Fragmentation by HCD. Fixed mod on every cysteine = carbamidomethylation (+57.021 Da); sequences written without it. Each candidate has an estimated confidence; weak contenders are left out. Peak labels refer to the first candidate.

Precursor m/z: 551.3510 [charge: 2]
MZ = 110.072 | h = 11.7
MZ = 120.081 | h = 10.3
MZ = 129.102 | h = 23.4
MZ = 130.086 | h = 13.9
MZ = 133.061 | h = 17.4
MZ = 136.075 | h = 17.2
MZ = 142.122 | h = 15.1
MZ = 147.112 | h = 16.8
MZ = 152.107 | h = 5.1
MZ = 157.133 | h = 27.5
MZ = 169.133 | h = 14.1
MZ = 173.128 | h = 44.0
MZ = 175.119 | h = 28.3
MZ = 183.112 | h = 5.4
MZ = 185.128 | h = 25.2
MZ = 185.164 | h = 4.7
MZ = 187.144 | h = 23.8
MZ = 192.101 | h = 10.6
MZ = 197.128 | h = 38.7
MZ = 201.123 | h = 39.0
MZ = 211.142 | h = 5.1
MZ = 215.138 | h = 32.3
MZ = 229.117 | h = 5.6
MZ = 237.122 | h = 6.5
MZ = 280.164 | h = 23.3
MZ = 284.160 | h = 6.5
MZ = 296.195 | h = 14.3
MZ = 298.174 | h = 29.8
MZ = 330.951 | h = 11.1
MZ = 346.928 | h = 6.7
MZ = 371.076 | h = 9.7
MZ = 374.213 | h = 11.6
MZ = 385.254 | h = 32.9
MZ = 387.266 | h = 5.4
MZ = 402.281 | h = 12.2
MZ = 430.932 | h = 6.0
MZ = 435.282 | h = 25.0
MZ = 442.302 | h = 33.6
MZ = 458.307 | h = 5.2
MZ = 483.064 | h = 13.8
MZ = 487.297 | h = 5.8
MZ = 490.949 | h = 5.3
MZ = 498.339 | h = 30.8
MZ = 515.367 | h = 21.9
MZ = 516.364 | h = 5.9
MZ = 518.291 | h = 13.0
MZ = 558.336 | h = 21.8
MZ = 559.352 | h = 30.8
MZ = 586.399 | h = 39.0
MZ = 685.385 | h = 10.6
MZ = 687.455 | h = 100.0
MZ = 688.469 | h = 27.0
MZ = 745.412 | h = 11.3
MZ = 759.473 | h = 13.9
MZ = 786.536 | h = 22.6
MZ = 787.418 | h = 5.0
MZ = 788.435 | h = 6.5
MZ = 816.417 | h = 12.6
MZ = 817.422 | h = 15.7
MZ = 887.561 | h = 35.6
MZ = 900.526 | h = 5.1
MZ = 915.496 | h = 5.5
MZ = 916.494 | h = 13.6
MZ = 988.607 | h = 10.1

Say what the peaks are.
{"147.112": "y_1", "402.281": "y_3", "515.367": "y_4", "586.399": "y_5", "687.455": "y_6", "887.561": "y_8", "988.607": "y_9", "215.138": "b_2", "129.102": "y_1-H2O", "130.086": "y_1-NH3", "385.254": "y_3-NH3", "498.339": "y_4-NH3", "435.282": "y_8-H2O++", "197.128": "b_2-H2O", "298.174": "b_3-H2O", "187.144": "a_2"}

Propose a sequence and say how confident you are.
LTTVTALVRK
Confidence in the match: confident
Not ruled out: none

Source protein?
Sphingomyelin phosphodiesterase (SMPD1, P17405), residues 298 to 307.

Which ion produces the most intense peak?
m/z: 687.455 | Ion: y_6 | Description: the last 6 residues (TALVRK), charge 1+

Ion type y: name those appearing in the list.
y1, y3, y4, y5, y6, y8 and y9.